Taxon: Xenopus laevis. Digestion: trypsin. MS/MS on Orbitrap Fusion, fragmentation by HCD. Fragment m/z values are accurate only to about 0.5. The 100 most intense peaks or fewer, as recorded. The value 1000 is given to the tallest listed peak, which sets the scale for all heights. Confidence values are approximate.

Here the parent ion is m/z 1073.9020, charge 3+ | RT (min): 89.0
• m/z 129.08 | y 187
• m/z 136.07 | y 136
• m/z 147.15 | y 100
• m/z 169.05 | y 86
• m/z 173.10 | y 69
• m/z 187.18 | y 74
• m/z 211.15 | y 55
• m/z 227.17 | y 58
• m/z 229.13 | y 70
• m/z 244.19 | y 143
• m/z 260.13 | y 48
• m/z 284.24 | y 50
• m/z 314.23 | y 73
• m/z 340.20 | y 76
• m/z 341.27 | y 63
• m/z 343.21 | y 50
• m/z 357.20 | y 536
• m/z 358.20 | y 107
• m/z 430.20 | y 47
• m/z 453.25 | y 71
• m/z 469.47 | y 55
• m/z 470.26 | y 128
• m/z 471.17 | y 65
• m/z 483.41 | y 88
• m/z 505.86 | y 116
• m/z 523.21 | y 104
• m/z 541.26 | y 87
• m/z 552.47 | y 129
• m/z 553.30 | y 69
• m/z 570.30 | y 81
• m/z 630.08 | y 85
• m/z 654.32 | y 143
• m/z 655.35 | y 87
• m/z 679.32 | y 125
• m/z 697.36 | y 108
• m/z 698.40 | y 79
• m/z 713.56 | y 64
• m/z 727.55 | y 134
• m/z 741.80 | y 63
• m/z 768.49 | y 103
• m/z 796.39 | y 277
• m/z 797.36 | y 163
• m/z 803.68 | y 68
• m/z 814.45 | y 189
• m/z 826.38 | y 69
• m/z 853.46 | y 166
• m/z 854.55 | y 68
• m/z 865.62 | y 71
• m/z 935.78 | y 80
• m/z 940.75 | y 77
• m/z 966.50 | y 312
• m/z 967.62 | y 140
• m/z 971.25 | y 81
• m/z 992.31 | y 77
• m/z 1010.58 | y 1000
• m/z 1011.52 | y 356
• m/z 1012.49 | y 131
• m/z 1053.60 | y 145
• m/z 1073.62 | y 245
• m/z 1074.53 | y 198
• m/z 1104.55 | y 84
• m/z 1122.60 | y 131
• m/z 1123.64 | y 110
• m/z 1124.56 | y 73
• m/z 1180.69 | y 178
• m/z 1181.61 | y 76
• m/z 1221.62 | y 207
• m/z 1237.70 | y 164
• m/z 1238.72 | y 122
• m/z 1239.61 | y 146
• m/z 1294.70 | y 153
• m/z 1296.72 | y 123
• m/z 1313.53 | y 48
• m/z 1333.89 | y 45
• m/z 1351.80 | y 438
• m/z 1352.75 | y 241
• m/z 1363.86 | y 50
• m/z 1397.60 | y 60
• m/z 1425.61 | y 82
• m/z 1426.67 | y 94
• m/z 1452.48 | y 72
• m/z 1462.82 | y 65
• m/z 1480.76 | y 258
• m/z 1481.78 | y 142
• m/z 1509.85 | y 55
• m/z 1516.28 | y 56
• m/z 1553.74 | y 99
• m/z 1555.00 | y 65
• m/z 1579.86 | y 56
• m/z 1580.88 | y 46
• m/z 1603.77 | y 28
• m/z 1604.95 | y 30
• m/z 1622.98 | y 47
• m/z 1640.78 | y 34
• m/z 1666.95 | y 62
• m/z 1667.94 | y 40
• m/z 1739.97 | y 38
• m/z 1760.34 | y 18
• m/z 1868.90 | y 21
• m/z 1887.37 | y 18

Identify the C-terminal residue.
Lysine, i.e. K.

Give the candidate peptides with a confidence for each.
1. IMEHSVVGLSSVGEGASVEGGGGLPVSGSLLPLK 99%

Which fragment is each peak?
147.15,y1
260.13,y2
357.20,y3
470.26,y4
727.55,y7
814.45,y8
1010.58,y10
505.86,y10^2+
1123.64,y11
1180.69,y12
1237.70,y13
1294.70,y14
1351.80,y15
1480.76,y16
1579.86,y17
1666.95,y18
697.36,b6
796.39,b7
853.46,b8
966.50,b9
1053.60,b10
1239.61,b12
1296.72,b13
1425.61,b14
713.56,b14^2+
741.80,b15^2+
1640.78,b17
1739.97,b18
1868.90,b19
129.08,y1-18
340.20,y3-17
453.25,y4-17
1462.82,y16-18
227.17,b2-18
679.32,b6-18
1122.60,b11-18
1221.62,b12-18
1553.74,b16 or y33^2+
358.20,y3 M+1
797.36,b7 M+1
854.55,b8 M+1
967.62,b9 M+1
1011.52,y10 M+1
1124.56,y11 M+1
1181.61,y12 M+1
1238.72,y13 M+1
1352.75,y15 M+1
1481.78,y16 M+1
1580.88,y17 M+1
1667.94,y18 M+1

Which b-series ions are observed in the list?
b6, b7, b8, b9, b10, b12, b13, b14, b15, b17, b18 and b19.